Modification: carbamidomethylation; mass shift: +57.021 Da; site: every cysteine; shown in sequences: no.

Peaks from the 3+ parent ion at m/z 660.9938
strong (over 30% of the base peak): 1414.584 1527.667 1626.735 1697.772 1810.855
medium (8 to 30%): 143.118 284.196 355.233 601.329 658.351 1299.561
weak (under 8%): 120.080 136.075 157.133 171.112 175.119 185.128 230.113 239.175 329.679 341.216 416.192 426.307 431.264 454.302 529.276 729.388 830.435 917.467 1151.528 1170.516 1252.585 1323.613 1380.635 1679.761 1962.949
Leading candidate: GILAVLDEACSTAGPITDR with a sodium ion in place of a proton (+21.982 Da) (unlocalised), 90%
Assigned peaks: y16+ = 1697.77, y15+ = 1626.74, y14+ = 1527.67, y17+ = 1810.86, y13+ = 1414.58, b3+ = 284.20, y6+ = 658.35, a2+ = 143.12, y5+ = 601.33, y12+ = 1299.56, b4+ = 355.23, b2+ = 171.11, y7+ = 729.39, b5+ = 454.30, y1+ = 175.12, LA internal = 185.13, TAG internal = 230.11, y16-H2O+ = 1679.76, b14+ = 1380.64, y9+ = 917.47, LA-CO internal = 157.13, b13+ = 1323.61, a5+ = 426.31, y8+ = 830.44, y6++ = 329.68, b12+ = 1252.59, b11+ = 1151.53

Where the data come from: Species: Mus musculus. Experimental condition: material: CD4+ effector T cells; extract: Strep-Tactin affinity purification of PD-1 complexes. Peptides were produced with trypsin as the protease. Instrument: Orbitrap Fusion Lumos. Where isotope peaks gave a fragment's charge, it was converted to its singly charged m/z.